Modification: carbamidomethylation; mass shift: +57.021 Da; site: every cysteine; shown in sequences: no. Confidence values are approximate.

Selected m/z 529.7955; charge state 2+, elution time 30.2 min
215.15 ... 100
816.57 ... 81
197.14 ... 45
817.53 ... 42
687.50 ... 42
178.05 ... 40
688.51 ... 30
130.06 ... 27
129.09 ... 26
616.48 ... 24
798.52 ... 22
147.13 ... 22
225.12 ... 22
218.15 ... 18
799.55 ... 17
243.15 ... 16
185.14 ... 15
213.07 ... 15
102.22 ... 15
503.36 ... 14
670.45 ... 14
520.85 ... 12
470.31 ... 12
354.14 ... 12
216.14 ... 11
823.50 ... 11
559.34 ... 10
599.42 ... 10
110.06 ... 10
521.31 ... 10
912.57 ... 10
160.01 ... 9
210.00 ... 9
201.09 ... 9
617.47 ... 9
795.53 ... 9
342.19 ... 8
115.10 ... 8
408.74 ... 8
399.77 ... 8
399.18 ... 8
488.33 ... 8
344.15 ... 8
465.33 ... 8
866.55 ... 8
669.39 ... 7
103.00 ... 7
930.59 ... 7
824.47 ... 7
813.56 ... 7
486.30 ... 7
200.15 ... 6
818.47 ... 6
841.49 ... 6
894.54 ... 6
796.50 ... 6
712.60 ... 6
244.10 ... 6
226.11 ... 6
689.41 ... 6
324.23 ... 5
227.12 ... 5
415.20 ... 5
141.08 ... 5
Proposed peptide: ELEALREAK
Assignment confidence: confident, 99%
PTMs: none
Calculated mass: 1057.5768 Da
Mass error: -0.3 ppm
Bonds covered: 8 of 8
Residues the ladder does not order: none
Ions assigned: 102.22 a1; 129.09 y1-18; 147.13 y1; 200.15 y2-18; 215.15 a2; 218.15 y2; 225.12 b2-18; 243.15 b2; 354.14 b3-18; 408.74 y7^2+; 415.20 a4; 465.33 y8^2+; 486.30 y4-17; 503.36 y4; 520.85 precursor-18^2+; 599.42 y5-17; 616.48 y5; 617.47 y5 isotope; 669.39 y6-18; 670.45 y6-17; 687.50 y6; 712.60 b6; 798.52 y7-18; 813.56 a7; 816.57 y7; 817.53 y7 isotope; 823.50 b7-18; 841.49 b7; 894.54 b8-18; 912.57 b8

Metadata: The proteins were cleaved with trypsin. Fragmentation = HCD. Fragment tolerance: 0.5 m/z.